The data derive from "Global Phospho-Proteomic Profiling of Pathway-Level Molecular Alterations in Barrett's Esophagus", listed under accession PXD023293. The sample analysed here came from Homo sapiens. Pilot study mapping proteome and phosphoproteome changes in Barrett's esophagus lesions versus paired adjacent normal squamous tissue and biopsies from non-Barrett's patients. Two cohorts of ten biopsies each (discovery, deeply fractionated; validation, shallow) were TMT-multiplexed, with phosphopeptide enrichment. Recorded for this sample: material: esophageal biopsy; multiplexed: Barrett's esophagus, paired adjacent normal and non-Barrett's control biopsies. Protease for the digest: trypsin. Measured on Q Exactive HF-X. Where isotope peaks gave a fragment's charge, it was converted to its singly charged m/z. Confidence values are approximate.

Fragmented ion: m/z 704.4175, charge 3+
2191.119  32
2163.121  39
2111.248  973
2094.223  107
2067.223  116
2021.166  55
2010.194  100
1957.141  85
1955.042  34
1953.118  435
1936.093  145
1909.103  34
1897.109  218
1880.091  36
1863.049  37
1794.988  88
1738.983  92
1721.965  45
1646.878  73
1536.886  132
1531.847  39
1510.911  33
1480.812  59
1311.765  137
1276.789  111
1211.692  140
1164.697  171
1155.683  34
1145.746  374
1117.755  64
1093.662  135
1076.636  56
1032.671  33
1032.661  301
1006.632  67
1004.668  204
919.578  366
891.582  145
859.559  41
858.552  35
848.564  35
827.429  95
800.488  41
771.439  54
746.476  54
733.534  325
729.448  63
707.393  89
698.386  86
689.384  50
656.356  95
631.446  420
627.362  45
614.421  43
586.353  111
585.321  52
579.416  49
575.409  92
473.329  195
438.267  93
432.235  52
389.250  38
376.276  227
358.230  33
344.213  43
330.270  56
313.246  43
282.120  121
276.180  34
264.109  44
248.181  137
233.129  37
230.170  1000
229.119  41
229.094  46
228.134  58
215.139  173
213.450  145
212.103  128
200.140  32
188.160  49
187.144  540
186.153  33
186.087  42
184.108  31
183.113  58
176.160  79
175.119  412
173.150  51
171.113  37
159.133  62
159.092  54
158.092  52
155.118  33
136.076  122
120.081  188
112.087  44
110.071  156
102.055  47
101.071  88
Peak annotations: 175.12 is y1, 631.45 is y3, 746.48 is y4, 859.56 is y5, 1006.63 is y6, 1093.66 is y7, 1164.70 is y8, 1311.77 is y9, 1897.11 is y12, 2010.19 is y13, 215.14 is b2, 800.49 is b5, 1480.81 is b11, 158.09 is y1-NH3, 614.42 is y3-NH3, 729.45 is y4-NH3, 1076.64 is y7-NH3, 1880.09 is y12-NH3, 187.14 is a2, 2111.25 is precursor, 586.35 is int. NNK[TMT6plex], 112.09 is immonium R-NH3, 120.08 is immonium F, 230.17 is cleaved tag
Sequence: TLNNK[TMT6plex]FASFIDK[TMT6plex]VR
ID confidence: high
Lower-ranked matches: nothing close
Mods: a TMT 6/10/11-plex tag on K5 and a TMT 6/10/11-plex tag on K12
Chemical formula: C91[13C]8H161N23[15N]2O25
Calculated monoisotopic mass: 2110.2305 Da
Precursor error: +0.1 ppm
Intensity explained: 42%
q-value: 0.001
Residues whose order the peaks leave open: N3-K5, K12-V13